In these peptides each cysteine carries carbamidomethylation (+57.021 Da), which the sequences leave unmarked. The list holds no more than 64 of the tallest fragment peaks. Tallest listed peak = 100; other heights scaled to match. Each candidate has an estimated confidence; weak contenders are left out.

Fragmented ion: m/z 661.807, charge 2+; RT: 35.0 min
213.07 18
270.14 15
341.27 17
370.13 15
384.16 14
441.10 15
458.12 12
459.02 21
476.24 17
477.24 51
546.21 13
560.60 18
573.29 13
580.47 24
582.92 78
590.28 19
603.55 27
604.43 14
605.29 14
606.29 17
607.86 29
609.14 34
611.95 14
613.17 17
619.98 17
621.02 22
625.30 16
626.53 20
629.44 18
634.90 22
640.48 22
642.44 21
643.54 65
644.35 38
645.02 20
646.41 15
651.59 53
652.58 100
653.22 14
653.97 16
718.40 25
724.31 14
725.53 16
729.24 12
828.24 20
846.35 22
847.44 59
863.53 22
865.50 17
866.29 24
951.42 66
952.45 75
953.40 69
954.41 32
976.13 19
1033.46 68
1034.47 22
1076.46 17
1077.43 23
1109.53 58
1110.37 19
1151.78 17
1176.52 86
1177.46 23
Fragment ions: 477.24: y4; 590.28: y5 +I; 718.40: y6 +Q; 847.44: y7 +E; 1033.46: y9 +GE; 582.92: y10²⁺ +M; 476.24: b5; 846.35: b8 +EQI; 1077.43: b10 +CA; 1176.52: b11 +V; 573.29: y5-NH3; 458.12: b5-H2O; 652.58: parent-H2O²⁺; 1034.47: y9 13C; 1177.46: b11 13C
Proposed peptide: SAMGEEQICAVK, probability 99%
Theoretical neutral mass: 1321.6006 Da
Intensity explained: 34%
Backbone bonds with an ion: 8 of 11
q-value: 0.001
Observed mass: 1321.599 Da

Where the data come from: For digestion, trypsin was used. The experiment used CID for fragmentation. The fragment scans are low resolution (about ±0.5 m/z).